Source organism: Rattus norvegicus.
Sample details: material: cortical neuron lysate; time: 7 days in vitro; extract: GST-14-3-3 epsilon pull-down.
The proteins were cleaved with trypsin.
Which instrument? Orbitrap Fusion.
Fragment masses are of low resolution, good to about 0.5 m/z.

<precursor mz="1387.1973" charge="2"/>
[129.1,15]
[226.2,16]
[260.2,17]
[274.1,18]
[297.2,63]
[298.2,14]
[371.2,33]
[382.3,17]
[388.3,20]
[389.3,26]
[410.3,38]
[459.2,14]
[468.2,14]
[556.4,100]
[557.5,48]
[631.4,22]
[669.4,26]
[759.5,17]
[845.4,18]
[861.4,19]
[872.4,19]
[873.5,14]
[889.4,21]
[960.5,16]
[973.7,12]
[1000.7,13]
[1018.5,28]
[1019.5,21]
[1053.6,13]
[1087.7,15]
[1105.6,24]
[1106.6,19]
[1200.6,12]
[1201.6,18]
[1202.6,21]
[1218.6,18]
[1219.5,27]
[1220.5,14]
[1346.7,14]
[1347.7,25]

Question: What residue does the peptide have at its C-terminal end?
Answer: It is lysine (K).

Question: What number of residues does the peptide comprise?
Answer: Its length is 23 residues.

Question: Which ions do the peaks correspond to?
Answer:
mz,ion
260.2,y2 +LK
388.3,y3 +Q
459.2,y4 +A
556.4,y5 +P
669.4,y6 +L
1202.6,y10
274.1,b2 +LC[Carbamidomethyl]
889.4,b7
1018.5,b8 +E
1105.6,b9 +S
1218.6,b10 +L
1346.7,b11 +K
129.1,y1-18
371.2,y3-17
872.4,b7-17
1200.6,b10-18
1201.6,b10-17
861.4,a7
557.5,y5 13C
1019.5,b8 13C
1106.6,b9 13C

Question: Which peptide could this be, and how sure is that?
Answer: LC[Carbamidomethyl]YNSNHESLKPQYLEQLPAQLK
Estimated confidence: confident
Competing matches: nothing close

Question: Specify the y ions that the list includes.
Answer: y2, y3, y4, y5, y6 and y10.

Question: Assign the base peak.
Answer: Ion: y5. m/z: 556.4. Corresponds to the last 5 residues (PAQLK), charge 1+.

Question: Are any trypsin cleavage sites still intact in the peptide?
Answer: It has none.